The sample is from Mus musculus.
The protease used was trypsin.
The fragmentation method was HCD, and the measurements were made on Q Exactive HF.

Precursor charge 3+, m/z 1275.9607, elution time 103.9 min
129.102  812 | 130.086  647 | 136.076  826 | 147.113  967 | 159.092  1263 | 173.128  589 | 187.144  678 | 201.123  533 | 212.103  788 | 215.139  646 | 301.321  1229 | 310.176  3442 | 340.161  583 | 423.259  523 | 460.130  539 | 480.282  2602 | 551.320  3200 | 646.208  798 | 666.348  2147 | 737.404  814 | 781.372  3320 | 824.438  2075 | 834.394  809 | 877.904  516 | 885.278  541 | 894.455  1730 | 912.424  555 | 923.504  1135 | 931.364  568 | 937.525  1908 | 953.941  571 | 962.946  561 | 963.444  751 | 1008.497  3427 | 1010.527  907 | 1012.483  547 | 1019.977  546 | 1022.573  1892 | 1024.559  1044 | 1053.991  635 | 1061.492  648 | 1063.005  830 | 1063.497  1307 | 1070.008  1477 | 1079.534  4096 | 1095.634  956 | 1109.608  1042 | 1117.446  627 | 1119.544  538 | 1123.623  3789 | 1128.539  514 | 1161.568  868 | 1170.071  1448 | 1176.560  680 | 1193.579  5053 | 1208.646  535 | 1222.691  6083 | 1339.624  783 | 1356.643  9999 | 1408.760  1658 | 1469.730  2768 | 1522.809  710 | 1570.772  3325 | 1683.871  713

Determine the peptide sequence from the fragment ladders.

The uncharged mass of the precursor at m/z 1275.9607 (3+) is 3824.860 Da.

y ladder, starting at 19.018 for water plus a proton, read from the C-terminus:
y1 147.113: +128.095 = K
y2 310.176: +163.063 = Y
y3 423.259: +113.083 = L/I
y4 480.282: +57.023 = G
y5 551.320: +71.038 = A
y6 666.348: +115.028 = D
y7 781.372: +115.024 = D
y8 894.455: +113.083 = L/I
y9 1008.497: +114.042 = N
y10 1079.534: +71.037 = A
y11 1193.579: +114.045 = N
y12 1356.643: +163.064 = Y
y13 1469.730: +113.087 = L/I
y14 1570.772: +101.042 = T
y15 1683.871: +113.099 = L/I
Between the last y ion and the whole peptide (MH+): 2142.00 = an unassigned stretch

For the b series, read from the N-terminus and start from a proton (1.007):
b2 201.123: +200.116 = a gap that could be L/I + S, or T + V
b 824.438: +623.315 = an unassigned stretch
b 937.525: +113.087 = L/I
b 1024.559: +87.034 = S
b 1123.623: +99.064 = V
b 1222.691: +99.068 = V
b 1408.760: +186.069 = W
b 1522.809: +114.049 = N

Joining the ladders at b 1522.809 and y 1683.871: 620.19 = an unassigned stretch

What the steps support is <gap 200.116><gap 623.315>LSVVWN<gap 620.19>LTLYNANLDDAGLYK; they leave the rest open. Any L could be I.

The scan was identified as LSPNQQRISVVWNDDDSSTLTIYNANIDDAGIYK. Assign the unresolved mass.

200.116 Da is LS, whose residues add up to 200.116.
623.315 Da is PNQQR, whose residues add up to 623.314.
620.19 Da is DDDSST, whose residues add up to 620.193.
Peptide mass: 3824.849 Da (calculated).

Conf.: very high
What each peak is: y1-H2O 129.10 | y1-NH3 130.09 | Imm-Y 136.08 | y1 147.11 | Imm-W 159.09 | a2 173.13 | int TL-CO 187.14 | b2 201.12 | int PN 212.10 | int TL 215.14 | y2 310.18 | int PNQ 340.16 | y3 423.26 | int NDDD 460.13 | y4 480.28 | y5 551.32 | y6 666.35 | int PNQQRI 737.40 | y7 781.37 | b7 824.44 | y8 894.46 | b8 937.53 | y9 1008.50 | b18-H2O++ 1012.48 | b9 1024.56 | b19-H2O++ 1063.01 | b19-NH3++ 1063.50 | y10 1079.53 | a10 1095.63 | b20-H2O++ 1119.54 | b10 1123.62 | b20++ 1128.54 | b21-H2O++ 1170.07 | y11-NH3 1176.56 | y11 1193.58 | b11 1222.69 | y12-NH3 1339.62 | y12 1356.64 | b12 1408.76 | y13 1469.73 | b13 1522.81 | y14 1570.77 | y15 1683.87